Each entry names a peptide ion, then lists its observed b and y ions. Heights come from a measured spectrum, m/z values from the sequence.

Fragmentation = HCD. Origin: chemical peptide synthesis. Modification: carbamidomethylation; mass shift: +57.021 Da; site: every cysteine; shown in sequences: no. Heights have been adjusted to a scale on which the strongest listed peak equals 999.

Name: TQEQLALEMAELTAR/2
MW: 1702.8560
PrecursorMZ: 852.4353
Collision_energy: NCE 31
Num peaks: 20
175.119 713 y1
230.114 780 b2
347.204 181 y3
359.156 440 b3
460.288 220 y4
460.729 14 y8(2+)
487.215 275 b4
517.271 63 y9(2+)
600.299 49 b5
609.332 34 y11(2+)
660.367 252 y6
791.408 525 y7
913.463 63 b8
920.451 602 y8
1033.535 548 y9
1104.572 999 y10
1217.656 395 y11
1345.714 119 y12
1357.667 11 b12
1474.757 247 y13

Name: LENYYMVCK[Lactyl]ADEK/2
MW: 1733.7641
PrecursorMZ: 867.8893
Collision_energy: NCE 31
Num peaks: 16
147.113 610 y1
243.134 999 b2
276.155 652 y2
357.177 924 b3
391.182 376 y3
462.219 198 y4
520.240 394 b4
662.336 421 y5
672.802 172 b10(2+)
683.304 130 b5
689.805 21 y10(2+)
746.826 53 y11(2+)
814.344 47 b6
913.412 125 b7
1273.559 375 b9
1344.596 123 b10

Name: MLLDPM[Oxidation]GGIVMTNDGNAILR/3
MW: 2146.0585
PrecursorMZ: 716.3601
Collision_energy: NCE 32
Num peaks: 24
175.119 455 y1
245.132 999 b2
288.203 364 y2
358.216 90 b3
401.287 36 y3
472.324 42 y4
473.243 125 b4
487.257 160 y9(2+)
552.777 40 y10(2+)
586.367 23 y5
643.389 624 y6
715.875 192 y14(2+)
758.416 219 y7
774.352 173 b7
831.374 323 b8
837.919 132 y16(2+)
872.458 240 y8
895.432 15 y17(2+)
944.458 321 b9
973.506 581 y9
1043.526 160 b10
1174.567 13 b11
1203.615 34 y11
1789.857 25 y17

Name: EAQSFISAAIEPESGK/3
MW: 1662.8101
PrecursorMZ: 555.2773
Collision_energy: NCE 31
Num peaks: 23
147.113 193 y1
201.087 42 b2
204.134 116 y2
259.134 167 y5(2+)
291.166 275 y3
329.146 74 b3
380.198 29 y7(2+)
415.716 76 y8(2+)
416.178 65 b4
420.209 104 y4
451.235 60 y9(2+)
517.262 999 y5
551.293 62 y11(2+)
563.246 151 b5
646.304 349 y6
676.330 108 b6
732.372 11 y14(2+)
759.388 325 y7
763.362 14 b7
830.425 194 y8
901.463 104 y9
905.436 42 b9
988.495 161 y10

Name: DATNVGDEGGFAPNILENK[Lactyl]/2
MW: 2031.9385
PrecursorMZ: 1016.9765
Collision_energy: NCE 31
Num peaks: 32
187.071 257 b2
288.119 187 b3
402.162 408 b4
462.219 256 y3
501.230 511 b5
558.252 102 b6
575.304 519 y4
673.279 46 b7
680.841 8 y12(2+)
688.388 122 y5
738.354 9 y13(2+)
802.430 97 y6
859.343 35 b9
873.421 5 y16(2+)
899.483 999 y7
916.364 50 b10
923.945 17 y17(2+)
959.463 1 y18(2+)
970.520 449 y8
1063.433 64 b11
1117.589 145 y9
1134.470 32 b12
1174.610 140 y10
1231.632 314 y11
1345.566 1 b14
1360.674 145 y12
1458.650 35 b15
1475.701 70 y13
1532.723 495 y14
1571.734 4 b16
1631.791 64 y15
1745.834 12 y16

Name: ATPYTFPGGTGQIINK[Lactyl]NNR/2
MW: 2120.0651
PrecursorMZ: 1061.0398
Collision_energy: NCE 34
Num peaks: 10
175.119 665 y1
270.145 83 b3
681.324 188 b6
717.364 250 y5
720.881 119 y13(2+)
830.448 105 y6
943.532 142 y7
1128.612 115 y9
1343.703 227 y12
1440.755 999 y13

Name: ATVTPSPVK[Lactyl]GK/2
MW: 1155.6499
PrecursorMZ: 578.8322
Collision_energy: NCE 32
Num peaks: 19
147.113 86 y1
173.092 224 b2
204.134 41 y2
272.160 83 b3
300.689 23 y5(2+)
344.205 35 y6(2+)
373.208 119 b4
392.732 250 y7(2+)
404.250 128 y3
443.256 109 y8(2+)
470.261 6 b5
503.319 22 y4
557.293 9 b6
600.372 306 y5
687.404 233 y6
784.456 999 y7
885.504 278 y8
984.572 50 y9
1010.552 23 b10

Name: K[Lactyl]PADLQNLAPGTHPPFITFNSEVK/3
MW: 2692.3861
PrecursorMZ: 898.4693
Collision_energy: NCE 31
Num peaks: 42
147.113 474 y1
246.181 257 y2
298.176 403 b2
369.213 216 b3
469.253 130 y8(2+)
576.299 190 y5
591.314 140 y10(2+)
597.324 57 b5
639.838 999 b12(2+)
639.840 999 y11(2+)
708.367 17 b13(2+)
708.370 17 y12(2+)
723.367 89 y6
725.383 98 b6
758.893 66 y13(2+)
824.415 166 y7
835.930 232 y15(2+)
839.426 209 b7
871.449 9 y16(2+)
878.954 137 b16(2+)
927.991 195 y17(2+)
935.497 34 b17(2+)
937.499 26 y8
952.510 70 b8
985.013 31 y18(2+)
986.020 26 b18(2+)
1023.547 115 b9
1049.042 180 y19(2+)
1059.555 15 b19(2+)
1084.567 162 y9
1105.584 44 y20(2+)
1116.576 27 b20(2+)
1163.097 97 y21(2+)
1181.620 99 y10
1198.616 99 y22(2+)
1247.142 80 y23(2+)
1278.669 759 b12
1278.673 759 y11
1415.728 96 b13
1415.732 96 y12
1670.854 78 y15
1741.891 41 y16

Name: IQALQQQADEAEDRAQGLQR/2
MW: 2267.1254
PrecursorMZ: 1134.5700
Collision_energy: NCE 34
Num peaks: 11
175.119 397 y1
242.150 689 b2
303.178 148 y2
313.187 999 b3
426.271 219 b4
601.342 150 y5
636.818 590 y11(2+)
672.379 378 y6
828.480 700 y7
1125.553 286 b10
1272.629 172 y11

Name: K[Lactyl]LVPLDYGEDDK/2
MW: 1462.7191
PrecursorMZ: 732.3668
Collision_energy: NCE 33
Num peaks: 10
147.113 362 y1
262.140 88 y2
314.207 624 b2
413.276 401 b3
563.231 127 y5
726.294 281 y6
841.321 206 y7
1051.458 999 y9
1150.526 238 y10
1263.610 932 y11

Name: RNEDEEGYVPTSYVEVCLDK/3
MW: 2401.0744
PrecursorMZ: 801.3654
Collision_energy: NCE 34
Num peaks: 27
136.079 20 b2(2+)
147.113 71 y1
262.140 55 y2
268.131 116 y4(2+)
375.224 55 y3
387.157 14 b6(2+)
400.194 18 b3
415.667 44 b7(2+)
497.199 14 b8(2+)
515.221 131 b4
535.254 238 y4
634.323 169 y5
644.263 60 b5
655.818 134 y11(2+)
763.365 216 y6
773.306 84 b6
820.365 15 b14(2+)
830.328 731 b7
862.434 216 y7
993.391 999 b8
1025.497 132 y8
1066.472 66 y18(2+)
1092.459 593 b9
1112.529 273 y9
1213.577 156 y10
1310.630 539 y11
1409.698 19 y12

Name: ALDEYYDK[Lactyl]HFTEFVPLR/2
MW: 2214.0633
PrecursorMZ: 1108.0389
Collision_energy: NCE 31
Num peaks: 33
175.119 463 y1
185.128 64 b2
288.203 57 y2
300.155 265 b3
385.256 999 y3
429.198 290 b4
484.324 177 y4
573.309 139 y9(2+)
592.261 109 b5
631.393 186 y5
673.367 111 y10(2+)
730.880 73 y11(2+)
760.435 202 y6
812.412 45 y12(2+)
861.483 383 y7
870.352 49 b7
893.944 47 y13(2+)
915.915 26 b14(2+)
958.465 209 y14(2+)
1008.551 421 y8
1015.978 92 y15(2+)
1070.468 12 b8
1072.520 42 y16(2+)
1145.610 255 y9
1207.527 56 b9
1345.726 207 y10
1354.595 115 b10
1455.643 34 b11
1460.753 237 y11
1584.685 52 b12
1623.817 90 y12
1731.754 41 b13
1830.822 43 b14

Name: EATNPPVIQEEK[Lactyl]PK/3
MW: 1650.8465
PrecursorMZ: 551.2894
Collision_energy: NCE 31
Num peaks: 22
147.113 186 y1
201.087 169 b2
244.166 999 y2
302.135 75 b3
415.716 55 y6(2+)
416.178 210 b4
444.282 239 y3
472.258 48 y7(2+)
513.230 103 b5
570.319 304 y9(2+)
573.324 407 y4
610.283 124 b6
618.845 858 y10(2+)
702.367 874 y5
709.352 363 b7
726.391 9 y12(2+)
761.909 13 y13(2+)
822.436 56 b8
830.425 895 y6
943.509 393 y7
1042.578 88 y8
1139.631 67 y9